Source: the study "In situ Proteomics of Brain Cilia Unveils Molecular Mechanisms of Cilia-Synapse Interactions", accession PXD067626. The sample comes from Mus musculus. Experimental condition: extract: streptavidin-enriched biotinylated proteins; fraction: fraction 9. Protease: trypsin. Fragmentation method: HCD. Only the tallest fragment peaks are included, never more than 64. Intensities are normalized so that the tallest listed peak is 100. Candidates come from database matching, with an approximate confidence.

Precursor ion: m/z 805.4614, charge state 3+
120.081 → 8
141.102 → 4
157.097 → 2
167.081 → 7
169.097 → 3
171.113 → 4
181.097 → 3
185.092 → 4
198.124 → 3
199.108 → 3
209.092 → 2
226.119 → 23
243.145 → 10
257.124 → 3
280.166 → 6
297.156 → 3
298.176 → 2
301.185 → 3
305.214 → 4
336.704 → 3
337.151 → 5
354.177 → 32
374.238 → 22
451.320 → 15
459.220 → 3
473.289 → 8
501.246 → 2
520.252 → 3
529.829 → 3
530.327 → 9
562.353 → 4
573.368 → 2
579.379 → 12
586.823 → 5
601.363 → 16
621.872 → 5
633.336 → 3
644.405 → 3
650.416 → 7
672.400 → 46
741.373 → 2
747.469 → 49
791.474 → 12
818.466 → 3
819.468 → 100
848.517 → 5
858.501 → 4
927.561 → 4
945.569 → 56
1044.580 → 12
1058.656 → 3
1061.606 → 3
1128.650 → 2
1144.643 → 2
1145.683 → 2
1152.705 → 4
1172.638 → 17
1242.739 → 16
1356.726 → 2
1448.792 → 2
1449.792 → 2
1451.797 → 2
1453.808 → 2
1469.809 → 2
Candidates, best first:
* [+304.2071]-PQAAFPQQPSLPTPAQK[+304.2071] [secure, 99%]
Modifications: a TMTpro tag on the N-terminus and a TMTpro tag on K17; Chemical formula: C98[13C]14H178N24[15N]4O30; Theoretical neutral mass: 2413.3615 Da; Share of listed intensity explained: 90%; Source protein: Synaptojanin-1 (Synj1, Q8CHC4); Precursor neutral mass: 2413.362 Da
Annotated peaks: 120.08 -> immonium F, 141.10 -> internal PA-CO, 157.10 -> internal PS-CO, 167.08 -> internal PS-H2O, 169.10 -> internal PA, 171.11 -> internal PT-CO, 181.10 -> internal PT-H2O, 185.09 -> internal PS, 198.12 -> internal PQ-CO, 199.11 -> internal PT, 226.12 -> internal PQ, 257.12 -> internal QQ, 280.17 -> internal PSL-H2O, 297.16 -> internal PAQ, 298.18 -> internal PSL, 305.21 -> intact tag, 354.18 -> internal PQQ, 374.24 -> y4²⁺, 451.32 -> y1, 473.29 -> y6²⁺, 501.25 -> internal FPQQ, 529.83 -> y7²⁺, 530.33 -> b2, 562.35 -> y2-NH3, 573.37 -> a3, 579.38 -> y2, 601.36 -> b3, 621.87 -> y9²⁺, 644.41 -> a4, 650.42 -> y3, 672.40 -> b4, 747.47 -> y4, 791.47 -> a5, 819.47 -> b5, 848.52 -> y5, 927.56 -> y6-H2O, 945.57 -> y6, 1044.58 -> b7, 1058.66 -> y7, 1128.65 -> y8-NH3, 1144.64 -> a8, 1145.68 -> y8, 1172.64 -> b8, 1242.74 -> y9, 1356.73 -> b10, 1451.80 -> b11-H2O, 1469.81 -> b11